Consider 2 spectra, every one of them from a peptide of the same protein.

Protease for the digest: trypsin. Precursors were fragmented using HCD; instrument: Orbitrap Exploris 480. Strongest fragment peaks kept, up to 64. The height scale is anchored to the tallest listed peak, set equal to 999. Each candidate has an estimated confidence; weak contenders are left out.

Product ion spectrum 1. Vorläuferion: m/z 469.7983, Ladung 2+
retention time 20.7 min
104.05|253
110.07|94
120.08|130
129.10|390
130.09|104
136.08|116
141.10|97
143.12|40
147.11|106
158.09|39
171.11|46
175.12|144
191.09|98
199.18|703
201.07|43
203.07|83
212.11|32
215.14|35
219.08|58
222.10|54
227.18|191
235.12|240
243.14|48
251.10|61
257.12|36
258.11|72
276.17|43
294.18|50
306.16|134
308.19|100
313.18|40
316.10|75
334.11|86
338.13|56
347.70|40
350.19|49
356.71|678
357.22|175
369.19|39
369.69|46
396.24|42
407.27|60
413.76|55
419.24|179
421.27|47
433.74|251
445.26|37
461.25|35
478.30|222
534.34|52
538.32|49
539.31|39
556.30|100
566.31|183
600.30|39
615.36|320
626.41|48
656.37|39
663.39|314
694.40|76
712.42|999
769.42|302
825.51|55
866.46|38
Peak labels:
| m/z | ion |
|---|---|
| 147.11 | y1 +K |
| 294.18 | y2 +F |
| 407.27 | y3 +L |
| 478.30 | y4 +A |
| 615.36 | y5 +H |
| 308.19 | y5++ |
| 712.42 | y6 +P |
| 356.71 | y6++ |
| 825.51 | y7 +L |
| 227.18 | b2 +IL |
| 129.10 | y1-H2O |
| 130.09 | y1-NH3 |
| 276.17 | y2-H2O |
| 199.18 | a2 |
| 235.12 | internal PH |
| 306.16 | internal PHA |
| 419.24 | internal LPHA |
| 566.31 | internal PHALF |
| 110.07 | H immonium |
| 120.08 | F immonium |
Assignment: ILPHALFK
Probability: 0.99
Also possible: none

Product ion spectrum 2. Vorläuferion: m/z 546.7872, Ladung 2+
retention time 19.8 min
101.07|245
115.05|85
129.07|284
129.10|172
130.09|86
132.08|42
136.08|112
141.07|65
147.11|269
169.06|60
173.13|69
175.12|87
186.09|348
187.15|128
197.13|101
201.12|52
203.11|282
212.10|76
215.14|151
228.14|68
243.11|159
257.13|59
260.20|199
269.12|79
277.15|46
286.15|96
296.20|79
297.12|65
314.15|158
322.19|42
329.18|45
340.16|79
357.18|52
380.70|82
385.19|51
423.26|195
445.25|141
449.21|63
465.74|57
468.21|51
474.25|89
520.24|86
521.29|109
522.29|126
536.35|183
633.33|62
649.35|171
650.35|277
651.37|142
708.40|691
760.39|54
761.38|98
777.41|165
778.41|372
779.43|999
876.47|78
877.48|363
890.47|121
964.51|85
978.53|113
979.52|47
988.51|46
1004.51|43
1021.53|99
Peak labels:
| m/z | ion |
|---|---|
| 147.11 | y1 +K |
| 260.20 | y2 +L |
| 423.26 | y3 +Y |
| 536.35 | y4 +L |
| 708.40 | y6 +GD |
| 779.43 | y7 +A |
| 964.51 | y9 +GQ |
| 1021.53 | y10 +G |
| 129.07 | b2 +AG |
| 186.09 | b3 +G |
| 314.15 | b4 +Q |
| 385.19 | b5 +A |
| 129.10 | y1-H2O |
| 130.09 | y1-NH3 |
| 890.47 | y8-NH3 |
| 445.25 | y8-H2O++ |
| 474.25 | y9-NH3++ |
| 1004.51 | y10-NH3 |
| 297.12 | b4-NH3 |
| 101.07 | a2 |
| 115.05 | internal GG |
| 243.11 | internal GGQ |
| 257.13 | internal GQA |
| 277.15 | internal LY |
| 449.21 | internal GDLY |
| 136.08 | Y immonium |
Assignment: AGGQAGDLYLK
Probability: 0.90
Also possible: none

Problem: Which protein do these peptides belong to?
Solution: Molecular chaperone DnaJ (C3Y92_06820, A0A4V0YQN9, Solidesulfovibrio carbinolicus).

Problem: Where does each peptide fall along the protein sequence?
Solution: AGGQAGDLYLK (225-235), ILPHALFK (238-245).

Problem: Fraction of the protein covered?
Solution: Coverage by residue: 19 of 342 (6%).